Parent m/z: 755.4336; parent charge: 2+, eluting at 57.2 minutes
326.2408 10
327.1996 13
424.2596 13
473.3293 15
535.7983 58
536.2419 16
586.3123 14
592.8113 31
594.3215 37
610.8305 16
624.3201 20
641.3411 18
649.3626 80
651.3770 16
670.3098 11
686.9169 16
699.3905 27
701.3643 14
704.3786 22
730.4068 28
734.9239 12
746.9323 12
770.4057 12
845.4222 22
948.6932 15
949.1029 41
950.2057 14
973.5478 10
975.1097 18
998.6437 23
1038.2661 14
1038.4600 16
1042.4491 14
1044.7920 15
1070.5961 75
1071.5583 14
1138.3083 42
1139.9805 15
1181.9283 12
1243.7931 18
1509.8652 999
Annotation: p+ (1509.8652) | y11++ (649.3626) | y9+ (1070.5961) | y9++ (535.7983) | y10++ (592.8113) | y6+ (730.4068) | y7+ (845.4222) | p-NH3++ (746.9323) | b3+ (326.2408) | y8+ (973.5478)
Assignment: LVINPKDEEALIR
Match confidence: 0.99
Other contenders: nothing close
PTMs: none
Chemical formula: C67H116N18O21
Matched intensity: 70%
Bonds covered: 6 of 12
Observed mass: 1508.853 Da
Residues whose order the peaks leave open: L1-V2, E8-R13

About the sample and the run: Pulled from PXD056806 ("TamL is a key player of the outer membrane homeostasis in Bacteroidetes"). The sample is from Flavobacterium johnsoniae. Sample conditions: medium: CYE medium. The digest was prepared with trypsin. Mass spectrometer used: timsTOF Pro.